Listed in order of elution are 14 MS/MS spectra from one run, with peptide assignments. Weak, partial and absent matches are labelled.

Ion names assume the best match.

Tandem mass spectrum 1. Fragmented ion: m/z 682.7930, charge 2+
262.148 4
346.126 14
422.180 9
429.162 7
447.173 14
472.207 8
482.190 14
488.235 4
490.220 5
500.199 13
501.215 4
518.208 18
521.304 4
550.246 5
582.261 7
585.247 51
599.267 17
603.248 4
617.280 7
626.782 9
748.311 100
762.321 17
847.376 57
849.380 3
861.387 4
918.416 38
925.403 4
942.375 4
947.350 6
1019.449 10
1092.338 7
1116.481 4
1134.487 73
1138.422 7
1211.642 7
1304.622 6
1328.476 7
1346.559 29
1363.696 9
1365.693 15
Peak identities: y2 +SR (262.148), y3 +C[+57.0215] (422.180), y4 +Y (585.247), y5 +Y (748.311), y6 +I (861.387), y7 +G (918.416), y8 +T (1019.449), y9 +D (1134.487), b3 +SE[+14.0157]D (346.126), b4 +T (447.173), b6 +GI (617.280), y9-18 (1116.481), b4-18 (429.162), b6-18 (599.267), b7-18 (762.321), b8-18 (925.403)
Peptide matches:
- SE[+14.0157]DTGIYYC[+57.0215]SR (90%)

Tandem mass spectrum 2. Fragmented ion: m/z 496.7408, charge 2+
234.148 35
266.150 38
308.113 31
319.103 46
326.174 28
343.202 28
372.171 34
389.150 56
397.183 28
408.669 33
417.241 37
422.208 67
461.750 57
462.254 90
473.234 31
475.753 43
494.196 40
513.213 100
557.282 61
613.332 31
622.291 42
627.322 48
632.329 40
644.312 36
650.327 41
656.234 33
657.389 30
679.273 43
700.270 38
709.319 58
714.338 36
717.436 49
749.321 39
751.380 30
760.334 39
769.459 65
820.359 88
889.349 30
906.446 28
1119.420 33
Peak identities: y2 +SK (234.148), y4 +LD (462.254), y5 +C[+57.0215] (622.291), y6 +S (709.319), b6 (644.312), b3-18 (266.150), b5-18 (513.213), int. C[+57.0215]LD (389.150)
Peptide matches:
- SLT[-18.0106]SC[+57.0215]LDSK (55%)
- S[-18.0106]LTSC[+57.0215]LDSK (35%)
These differ only in where the modification sits.

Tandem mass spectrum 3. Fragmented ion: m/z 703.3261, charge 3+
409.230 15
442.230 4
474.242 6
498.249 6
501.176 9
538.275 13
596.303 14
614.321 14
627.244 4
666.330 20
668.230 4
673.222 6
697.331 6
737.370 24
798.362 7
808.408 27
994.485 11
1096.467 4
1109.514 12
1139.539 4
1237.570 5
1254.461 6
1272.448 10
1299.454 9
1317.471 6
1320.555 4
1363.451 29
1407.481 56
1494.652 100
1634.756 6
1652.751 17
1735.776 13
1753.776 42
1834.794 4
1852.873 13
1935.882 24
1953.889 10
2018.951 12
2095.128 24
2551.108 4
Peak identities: y3 +PHR (409.230), y4 +E (538.275), y5 +Q (666.330), y6 +A (737.370), y7 +A (808.408), y8 +W (994.485), y9 +D (1109.514), y10 +Q (1237.570), y12 +PC[+57.0215] (1494.652), y13^2 +T (798.362), y15 +TG (1753.776), y17 +TV (1953.889), b7 (614.321), y15-18 (1735.776), y17-18 (1935.882), b7-18 (596.303), b11-18 (1096.467), precursor-18^3 (697.331), int. PC[+57.0215]QD (501.176)
Peptide matches:
- AT[-18.0106]TVTGTPC[+57.0215]QDWAAQEPHR (35%)
- ATT[-18.0106]VTGTPC[+57.0215]QDWAAQEPHR (30%)
- ATTVT[-18.0106]GTPC[+57.0215]QDWAAQEPHR (20%)
These differ only in where the modification sits.

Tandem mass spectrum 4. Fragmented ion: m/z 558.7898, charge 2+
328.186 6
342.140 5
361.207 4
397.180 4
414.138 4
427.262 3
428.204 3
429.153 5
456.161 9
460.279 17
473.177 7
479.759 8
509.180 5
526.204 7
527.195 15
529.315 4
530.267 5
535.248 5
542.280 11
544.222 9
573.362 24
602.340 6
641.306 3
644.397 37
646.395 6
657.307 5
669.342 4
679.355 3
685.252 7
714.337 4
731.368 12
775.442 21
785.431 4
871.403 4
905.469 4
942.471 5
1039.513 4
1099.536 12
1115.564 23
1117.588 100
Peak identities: y3 +DVK (361.207), y4 +V (460.279), y5 +I (573.362), y6 +A (644.397), y7 +M (775.442), y9^2 +S[-18.0106]N (479.759), b4 (342.140), b5 +M (473.177), b6 +A (544.222), b7 +I (657.307), b9 +VD (871.403), b5-17 (456.161), b6-18 (526.204), b6-17 (527.195), int. IVD (328.186)
Peptide matches:
- SAS[-18.0106]NMAIVDVK (65%)
- S[-18.0106]ASNMAIVDVK (20%)
These differ only in where the modification sits.

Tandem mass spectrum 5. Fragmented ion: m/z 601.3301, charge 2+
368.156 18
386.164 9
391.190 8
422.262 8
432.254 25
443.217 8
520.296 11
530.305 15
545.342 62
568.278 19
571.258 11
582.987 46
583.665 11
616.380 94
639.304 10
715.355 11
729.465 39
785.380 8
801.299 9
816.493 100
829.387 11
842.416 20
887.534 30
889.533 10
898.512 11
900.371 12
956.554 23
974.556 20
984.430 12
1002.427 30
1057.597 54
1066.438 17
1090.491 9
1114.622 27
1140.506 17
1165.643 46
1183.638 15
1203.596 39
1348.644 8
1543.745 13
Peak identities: y4 (432.254), y5 +I (545.342), y6 +A (616.380), y7 +L (729.465), y8 +S (816.493), y9 +A (887.534), y10 +S (974.556), y11 +T[-18.0106] (1057.597), y12 +G (1114.622), b5 (386.164), y10-18 (956.554), y11-18^2 (520.296), b5-18 (368.156), b7-18 (568.278), b8-18 (639.304)
Peptide matches:
- SGT[-18.0106]SASLAISGLR (45%)
- SGTS[-18.0106]ASLAISGLR (40%)
These differ only in where the modification sits.

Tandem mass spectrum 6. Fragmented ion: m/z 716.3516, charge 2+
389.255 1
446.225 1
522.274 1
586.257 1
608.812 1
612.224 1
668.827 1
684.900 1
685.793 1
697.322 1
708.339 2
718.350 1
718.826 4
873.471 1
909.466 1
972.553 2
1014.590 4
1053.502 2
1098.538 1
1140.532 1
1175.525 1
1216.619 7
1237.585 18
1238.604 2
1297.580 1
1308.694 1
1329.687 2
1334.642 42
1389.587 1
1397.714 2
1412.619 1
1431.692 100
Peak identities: y9 (1053.502), y10 +S (1140.532), y11 +P (1237.585), y12 +P (1334.642), y7-18^2 (446.225), precursor (1431.692)
Peptide matches:
- PPPSSGPTYQC[+57.0215]LK (85%)

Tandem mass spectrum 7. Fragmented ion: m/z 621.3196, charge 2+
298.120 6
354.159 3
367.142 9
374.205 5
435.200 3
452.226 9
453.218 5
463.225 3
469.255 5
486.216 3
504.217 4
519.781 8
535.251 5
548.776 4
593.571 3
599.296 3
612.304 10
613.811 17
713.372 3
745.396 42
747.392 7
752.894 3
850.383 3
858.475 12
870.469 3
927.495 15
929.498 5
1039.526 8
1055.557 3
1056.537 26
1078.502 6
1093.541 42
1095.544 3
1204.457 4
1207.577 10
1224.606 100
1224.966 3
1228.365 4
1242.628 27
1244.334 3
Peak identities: y4 (535.251), y6 +PL (745.396), y7 +I (858.475), y8 +S[-18.0106] (927.495), y9 +Q (1055.557), b9 (1095.544), b2-17 (298.120), b3-17 (367.142), b7-17 (850.383), b9-17 (1078.502), precursor-18^2 (612.304)
Peptide matches:
- WQS[-18.0106]IPLC[+57.0215]VEK (90%)

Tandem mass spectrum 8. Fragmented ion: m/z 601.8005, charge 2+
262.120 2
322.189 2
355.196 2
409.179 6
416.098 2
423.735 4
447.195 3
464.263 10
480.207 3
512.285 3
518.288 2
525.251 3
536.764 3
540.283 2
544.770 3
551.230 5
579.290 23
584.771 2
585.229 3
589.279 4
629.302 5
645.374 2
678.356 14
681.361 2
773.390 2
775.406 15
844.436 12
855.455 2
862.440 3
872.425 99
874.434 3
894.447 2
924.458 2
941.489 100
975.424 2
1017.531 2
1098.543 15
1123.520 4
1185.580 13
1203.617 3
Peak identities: y2 +FR (322.189), y4 +AA (464.263), y5 +D (579.290), y6 +V (678.356), y7 +P (775.406), y8 +S[-18.0106] (844.436), y9 +P (941.489), b2 +NF (262.120), b5 +PS[-18.0106]P (525.251), y9-17 (924.458)
Peptide matches:
- NFPS[-18.0106]PVDAAFR (90%)

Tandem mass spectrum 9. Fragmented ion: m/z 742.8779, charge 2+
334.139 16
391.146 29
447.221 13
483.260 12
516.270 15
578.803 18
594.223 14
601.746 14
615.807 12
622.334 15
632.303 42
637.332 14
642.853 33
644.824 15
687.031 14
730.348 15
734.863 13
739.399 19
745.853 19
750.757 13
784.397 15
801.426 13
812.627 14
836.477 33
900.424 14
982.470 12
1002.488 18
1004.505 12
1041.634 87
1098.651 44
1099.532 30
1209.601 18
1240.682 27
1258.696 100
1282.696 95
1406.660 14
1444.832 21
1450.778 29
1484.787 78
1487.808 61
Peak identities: none
Peptide matches: no reliable match

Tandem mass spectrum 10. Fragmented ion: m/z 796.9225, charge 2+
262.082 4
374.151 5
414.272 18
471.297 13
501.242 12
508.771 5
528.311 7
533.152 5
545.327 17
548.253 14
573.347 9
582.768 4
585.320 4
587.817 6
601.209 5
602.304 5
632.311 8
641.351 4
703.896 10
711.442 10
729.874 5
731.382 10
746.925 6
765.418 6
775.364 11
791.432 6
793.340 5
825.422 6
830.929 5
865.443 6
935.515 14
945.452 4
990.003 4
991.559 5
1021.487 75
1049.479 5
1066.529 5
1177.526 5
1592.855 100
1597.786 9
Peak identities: y4 (414.272), y9 (991.559), y12^2 +K[+57.0215]ET (703.896), b3 +WK[+57.0215]E (501.242), b4 +T (602.304), precursor (1592.855)
Peptide matches:
- WK[+57.0215]ETLFSVMPGLK (15%)
- [+57.0215]-WKETLFSVMPGLK (15%)
- WKE[+57.0215]TLFSVMPGLK (5%)
These differ only in where the modification sits.

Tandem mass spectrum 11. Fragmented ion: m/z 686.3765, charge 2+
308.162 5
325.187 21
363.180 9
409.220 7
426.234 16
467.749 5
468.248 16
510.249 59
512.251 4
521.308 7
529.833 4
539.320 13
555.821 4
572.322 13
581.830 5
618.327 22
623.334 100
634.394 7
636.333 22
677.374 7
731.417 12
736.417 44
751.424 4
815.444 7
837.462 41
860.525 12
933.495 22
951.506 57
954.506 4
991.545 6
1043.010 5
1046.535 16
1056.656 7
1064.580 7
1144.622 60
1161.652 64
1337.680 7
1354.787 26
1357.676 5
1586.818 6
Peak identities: y3 +MGR (363.180), y4 +F (510.249), y5 +I (623.334), y6 +I (736.417), y7 +T (837.462), y8 +N (951.506), y9 +L (1064.580), y10 +P (1161.652), b3 +[-18.0106]-EVP (308.162), b6 +LNT (636.333), y8-18 (933.495), y8-17^2 (467.749), y10-17 (1144.622), y10-18^2 (572.322), b6-18 (618.327), b7-18 (731.417), precursor-18^2 (677.374), int. PLN (325.187), int. PLNT (426.234), int. PLNTI (539.320)
Peptide matches:
- [-18.0106]-EVPLNTIIFMGR (75%)

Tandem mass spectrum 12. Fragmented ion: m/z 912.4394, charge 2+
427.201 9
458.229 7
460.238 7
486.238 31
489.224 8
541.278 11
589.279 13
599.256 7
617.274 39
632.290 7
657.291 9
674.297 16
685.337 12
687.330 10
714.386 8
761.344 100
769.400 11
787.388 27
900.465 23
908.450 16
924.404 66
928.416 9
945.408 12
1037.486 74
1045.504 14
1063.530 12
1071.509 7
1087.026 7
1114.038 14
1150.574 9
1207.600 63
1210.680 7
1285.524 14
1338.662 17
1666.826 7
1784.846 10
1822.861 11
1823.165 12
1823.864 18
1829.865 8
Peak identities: none
Peptide matches: unidentified

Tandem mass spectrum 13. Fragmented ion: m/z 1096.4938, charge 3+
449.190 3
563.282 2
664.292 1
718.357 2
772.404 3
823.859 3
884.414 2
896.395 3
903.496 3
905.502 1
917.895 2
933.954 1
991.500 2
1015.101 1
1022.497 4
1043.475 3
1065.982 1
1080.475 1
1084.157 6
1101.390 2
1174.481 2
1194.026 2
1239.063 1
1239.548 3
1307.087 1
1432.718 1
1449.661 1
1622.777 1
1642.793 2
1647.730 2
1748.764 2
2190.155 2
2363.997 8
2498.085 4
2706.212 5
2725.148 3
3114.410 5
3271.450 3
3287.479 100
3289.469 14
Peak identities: y3 +C[+57.0215]NR (449.190), y7 (896.395), y8 +F (1043.475), y21 (2498.085), y23 +NI (2725.148), b6 (563.282), b9 +NIL (903.496), b16 (1642.793), b8-18 (772.404), precursor (3287.479)
Peptide matches:
- TAGYGINILGM[+15.9949]DPLSTPFDNEFYNGLC[+57.0215]NR and a sodium ion in place of a proton (+21.982 Da), position not fixed by the fragments (30%)
- TAGYGINILGMDP[+15.9949]LSTPFDNEFYNGLC[+57.0215]NR, carrying a sodium ion in place of a proton (+21.982 Da) at an undetermined site (5%)
These differ only in where the modification sits.

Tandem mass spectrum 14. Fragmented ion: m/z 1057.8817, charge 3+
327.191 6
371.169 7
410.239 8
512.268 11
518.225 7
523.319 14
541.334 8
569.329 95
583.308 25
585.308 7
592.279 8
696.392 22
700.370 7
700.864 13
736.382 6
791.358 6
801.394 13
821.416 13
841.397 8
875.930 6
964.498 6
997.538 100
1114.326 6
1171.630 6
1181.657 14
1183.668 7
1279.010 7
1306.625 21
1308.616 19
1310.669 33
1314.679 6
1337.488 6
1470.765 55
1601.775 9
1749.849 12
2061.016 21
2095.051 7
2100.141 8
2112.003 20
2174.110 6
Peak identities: y5 (569.329), y9 (997.538), y11 +AI (1181.657), b5 (541.334), b16 (1601.775), b16^2 (801.394), b4-18 (410.239), b5-18 (523.319)
Peptide matches:
- [+43.0058]-AVLTIDEKGTEAAGAMFLEAIPMSIPPEVK (35%)

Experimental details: This sample is of Homo sapiens origin. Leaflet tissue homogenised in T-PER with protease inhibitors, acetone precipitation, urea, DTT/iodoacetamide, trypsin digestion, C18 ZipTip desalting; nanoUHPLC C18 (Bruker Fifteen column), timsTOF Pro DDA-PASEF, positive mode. Protease: trypsin.